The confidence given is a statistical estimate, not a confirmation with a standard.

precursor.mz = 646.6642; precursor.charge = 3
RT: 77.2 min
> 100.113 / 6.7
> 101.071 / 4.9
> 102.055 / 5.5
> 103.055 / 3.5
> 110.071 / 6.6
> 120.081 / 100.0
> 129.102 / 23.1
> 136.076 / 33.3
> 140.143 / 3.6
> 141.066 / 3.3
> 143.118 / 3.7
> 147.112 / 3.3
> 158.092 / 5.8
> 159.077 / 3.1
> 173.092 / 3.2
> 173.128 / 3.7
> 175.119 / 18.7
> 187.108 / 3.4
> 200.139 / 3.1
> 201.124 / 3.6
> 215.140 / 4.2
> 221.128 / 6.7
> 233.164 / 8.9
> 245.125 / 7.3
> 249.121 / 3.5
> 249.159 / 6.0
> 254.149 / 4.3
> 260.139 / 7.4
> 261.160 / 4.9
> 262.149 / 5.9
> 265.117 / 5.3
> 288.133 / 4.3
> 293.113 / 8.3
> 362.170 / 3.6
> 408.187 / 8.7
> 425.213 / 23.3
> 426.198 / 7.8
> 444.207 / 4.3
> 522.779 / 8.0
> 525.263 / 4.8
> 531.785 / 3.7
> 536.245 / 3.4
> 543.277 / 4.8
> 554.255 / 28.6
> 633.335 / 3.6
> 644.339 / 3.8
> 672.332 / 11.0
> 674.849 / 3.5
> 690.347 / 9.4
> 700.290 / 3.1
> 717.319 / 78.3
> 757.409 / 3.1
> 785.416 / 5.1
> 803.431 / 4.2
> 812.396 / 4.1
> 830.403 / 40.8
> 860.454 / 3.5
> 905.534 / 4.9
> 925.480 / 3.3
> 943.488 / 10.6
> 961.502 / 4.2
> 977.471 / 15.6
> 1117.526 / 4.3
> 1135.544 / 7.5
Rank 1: EAKDVFLGTFLYEYSR
Confidence: 0.90
Precursor error: +7.1 ppm
Intensity explained: 80%
Bonds covered: 12 of 15
Protein match: Albumin (A2THZ2)
Position in protein: 344-359
Organism: Sus scrofa
Order not shown by the fragments: E1-D4
Fragment ions: a1 102.055 | immonium F 120.081 | immonium Y 136.076 | int GT-18 141.066 | y1-17 158.092 | int GT 159.077 | a2 173.092 | y1 175.119 | int AK 200.139 | int TF-28 221.128 | int FL-28 233.164 | y2-17 245.125 | int TF 249.121 | int FL 261.160 | y2 262.149 | int YE-28 265.117 | int YE 293.113 | int DVF 362.170 | y3-17 408.187 | y3 425.213 | b4-18 426.198 | b4 444.207 | b5-18 525.263 | y4-18 536.245 | b5 543.277 | y4 554.255 | b6-18 672.332 | b6 690.347 | y5-17 700.290 | y5 717.319 | b7-18 785.416 | b7 803.431 | y6-18 812.396 | y6 830.403 | b8 860.454 | b9-18 943.488 | b9 961.502 | y7 977.471 | y9-18 1117.526 | y9 1135.544

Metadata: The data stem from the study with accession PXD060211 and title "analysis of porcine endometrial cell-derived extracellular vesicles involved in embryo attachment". Organism(s): Sus scrofa domesticus. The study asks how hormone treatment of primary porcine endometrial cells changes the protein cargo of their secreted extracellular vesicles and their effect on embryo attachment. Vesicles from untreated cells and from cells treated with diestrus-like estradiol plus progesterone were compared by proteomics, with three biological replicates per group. The digestion used trypsin. The mass spectrometer was Q Exactive.